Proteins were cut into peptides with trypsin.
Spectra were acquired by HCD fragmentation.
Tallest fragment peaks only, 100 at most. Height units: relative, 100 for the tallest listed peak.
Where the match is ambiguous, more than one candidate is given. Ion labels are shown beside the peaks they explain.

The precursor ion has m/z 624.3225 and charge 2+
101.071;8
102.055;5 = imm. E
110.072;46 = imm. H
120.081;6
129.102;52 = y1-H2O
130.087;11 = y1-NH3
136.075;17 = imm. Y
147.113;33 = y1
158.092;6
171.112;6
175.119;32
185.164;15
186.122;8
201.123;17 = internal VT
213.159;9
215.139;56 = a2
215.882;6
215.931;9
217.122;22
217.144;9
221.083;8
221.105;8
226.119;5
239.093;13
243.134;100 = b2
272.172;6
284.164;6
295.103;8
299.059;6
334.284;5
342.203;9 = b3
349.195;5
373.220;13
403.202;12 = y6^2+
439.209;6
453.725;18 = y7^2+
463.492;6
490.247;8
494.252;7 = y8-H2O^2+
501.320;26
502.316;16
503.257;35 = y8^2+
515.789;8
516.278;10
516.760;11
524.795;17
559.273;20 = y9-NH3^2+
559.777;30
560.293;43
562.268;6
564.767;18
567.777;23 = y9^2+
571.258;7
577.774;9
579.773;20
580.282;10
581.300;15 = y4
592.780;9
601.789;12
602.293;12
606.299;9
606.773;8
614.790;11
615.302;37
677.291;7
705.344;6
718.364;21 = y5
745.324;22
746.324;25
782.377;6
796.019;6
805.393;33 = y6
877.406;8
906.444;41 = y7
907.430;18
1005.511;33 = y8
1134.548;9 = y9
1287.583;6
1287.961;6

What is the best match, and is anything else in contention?
IEVTSHYRDK [0.99]

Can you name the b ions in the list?
b2 and b3.

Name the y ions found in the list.
y1, y4, y5, y6, y7, y8 and y9.

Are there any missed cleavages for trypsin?
The peptide has 1, after R8.